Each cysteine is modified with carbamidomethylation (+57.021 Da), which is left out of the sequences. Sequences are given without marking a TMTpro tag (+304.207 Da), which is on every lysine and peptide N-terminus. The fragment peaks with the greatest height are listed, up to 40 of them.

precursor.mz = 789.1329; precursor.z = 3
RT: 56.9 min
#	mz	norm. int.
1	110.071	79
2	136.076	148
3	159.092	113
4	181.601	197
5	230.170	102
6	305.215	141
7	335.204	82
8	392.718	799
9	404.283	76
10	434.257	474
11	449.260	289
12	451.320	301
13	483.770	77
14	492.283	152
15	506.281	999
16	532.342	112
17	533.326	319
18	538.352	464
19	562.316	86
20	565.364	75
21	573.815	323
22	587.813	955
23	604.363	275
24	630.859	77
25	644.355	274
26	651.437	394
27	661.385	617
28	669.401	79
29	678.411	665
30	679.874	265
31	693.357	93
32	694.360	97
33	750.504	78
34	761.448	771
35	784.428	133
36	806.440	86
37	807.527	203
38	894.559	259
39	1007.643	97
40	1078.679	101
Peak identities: b7^2+ (506.281), b8^2+ (587.813), b5^2+ (392.718), y2 (538.352), y3 (651.437), y1 (451.320), b6^2+ (449.260), b9^2+ (644.355), b10^2+ (679.874), y6 (894.559), y5 (807.527), Imm-Y (136.076), cleaved tag (305.215), b5 (784.428), b3 (532.342), y8 (1078.679), y7 (1007.643), b4^2+ (335.204), b4 (669.401), Imm-H (110.071), y4 (750.504), b1 (404.283)
Possible identities:
- VAGHDINYLALSGVLSK [very strong]
Formula: C95[13C]14H179N23[15N]4O30 | Bond coverage: 15 of 16 | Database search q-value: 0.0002 | Protein: Alpha-methylacyl-CoA racemase (Amacr, O09174)

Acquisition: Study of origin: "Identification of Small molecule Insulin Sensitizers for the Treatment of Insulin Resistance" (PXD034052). The sample under study is from Mus musculus. The study develops a luminescence-based high-throughput assay for GLUT4 translocation and identifies a small-molecule insulin sensitizer that acts through Unc119 proteins, independently of PPAR. Proteomics samples were TMTpro 16-plex labelled, pooled and fractionated, so each run holds a mix of conditions. Cleavage enzyme: trypsin. Measured on Orbitrap Eclipse (HCD).